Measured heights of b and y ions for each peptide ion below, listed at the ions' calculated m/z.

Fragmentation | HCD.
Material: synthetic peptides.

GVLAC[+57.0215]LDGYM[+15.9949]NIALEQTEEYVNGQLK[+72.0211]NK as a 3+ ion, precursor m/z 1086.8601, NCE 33
147.11 / 100% <y1>; 261.16 / 33% <y2>
270.18 / 58% <b3>; 501.25 / 35% <b5>
574.36 / 40% <y4>; 759.44 / 42% <y6>
873.48 / 48% <y7>; 972.55 / 37% <y8>
1135.61 / 31% <y9>

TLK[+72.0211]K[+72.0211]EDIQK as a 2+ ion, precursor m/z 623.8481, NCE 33
147.11 / 40% <y1>; 215.14 / 27% <b2>
275.17 / 15% <y2>; 388.26 / 17% <y3>
415.26 / 17% <b3>; 503.28 / 17% <y4>
516.78 / 38% <y7++>; 573.32 / 7% <y8++>
615.37 / 2% <b4>; 632.33 / 35% <y5>
744.41 / 2% <b5>; 832.44 / 72% <y6>
859.44 / 7% <b6>; 972.52 / 2% <b7>
1032.56 / 100% <y7>; 1145.64 / 5% <y8>

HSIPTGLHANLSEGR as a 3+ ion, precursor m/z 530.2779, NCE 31
175.12 / 100% <y1>; 181.10 / 1% <y3++>
225.10 / 36% <b2>; 232.14 / 10% <y2>
281.15 / 1% <y5++>; 338.17 / 21% <y6++>
338.18 / 21% <b3>; 361.18 / 9% <y3>
373.69 / 5% <y7++>; 422.23 / 5% <b8++>
435.24 / 7% <b4>; 442.22 / 18% <y8++>
448.22 / 20% <y4>; 457.75 / 5% <b9++>
514.77 / 1% <b10++>; 527.28 / 3% <y10++>
561.30 / 7% <y5>; 577.80 / 5% <y11++>
593.30 / 4% <b6>; 626.33 / 27% <y12++>
675.34 / 14% <y6>; 682.87 / 6% <y13++>
706.39 / 9% <b7>; 707.86 / 2% <b14++>
726.38 / 10% <y14++>; 746.38 / 20% <y7>
843.45 / 3% <b8>; 883.44 / 18% <y8>
914.48 / 3% <b9>; 996.52 / 3% <y9>
1251.64 / 2% <y12>